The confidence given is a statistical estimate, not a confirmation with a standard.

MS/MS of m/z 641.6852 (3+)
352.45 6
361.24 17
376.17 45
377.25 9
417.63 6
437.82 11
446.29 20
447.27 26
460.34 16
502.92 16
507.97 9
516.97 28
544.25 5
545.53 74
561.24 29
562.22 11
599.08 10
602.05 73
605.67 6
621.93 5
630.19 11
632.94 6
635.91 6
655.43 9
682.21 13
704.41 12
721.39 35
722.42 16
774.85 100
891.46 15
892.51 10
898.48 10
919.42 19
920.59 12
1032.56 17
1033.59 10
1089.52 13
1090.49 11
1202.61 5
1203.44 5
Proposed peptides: {"[TMT6plex]-FGGEEGLLGLC[Carbamidomethyl]NAK[TMT6plex]": "secure"}
Matched intensity: 89%; Bonds covered: 7 of 13; Protein match: Putative aldehyde dehydrogenase-like protein YHR039C (MSC7, P38694); Position in protein: 572-585; Measured neutral mass: 1922.034 Da; Order not fixed by the main ion series: F1-L7
Peak identities: [(361.24, "y4++"), (376.17, "y1"), (417.63, "y5++"), (446.29, "y6++"), (447.27, "y2"), (460.34, "b7++"), (502.92, "y7++"), (507.97, "b8-H2O++"), (516.97, "b8++"), (544.25, "y3-NH3"), (545.53, "b9++"), (561.24, "y3"), (562.22, "y3 isotope"), (602.05, "b10++"), (635.91, "prec-H2O+++"), (682.21, "b11++"), (704.41, "y4-NH3"), (721.39, "y4"), (722.42, "y4 isotope"), (774.85, "b13++"), (891.46, "y6"), (892.51, "y6 isotope"), (919.42, "b7"), (920.59, "b7 isotope"), (1032.56, "b8"), (1033.59, "b8 isotope"), (1089.52, "b9"), (1090.49, "b9 isotope"), (1202.61, "b10")]

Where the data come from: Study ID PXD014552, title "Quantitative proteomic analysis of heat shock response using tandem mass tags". Sample organism: Saccharomyces cerevisiae. Sample details: run type: fraction series; method: TMT 2-plex, multinotch SPS-MS3, Orbitrap Fusion; fraction: super-fraction 8. Fragment tolerance: 0.5 m/z.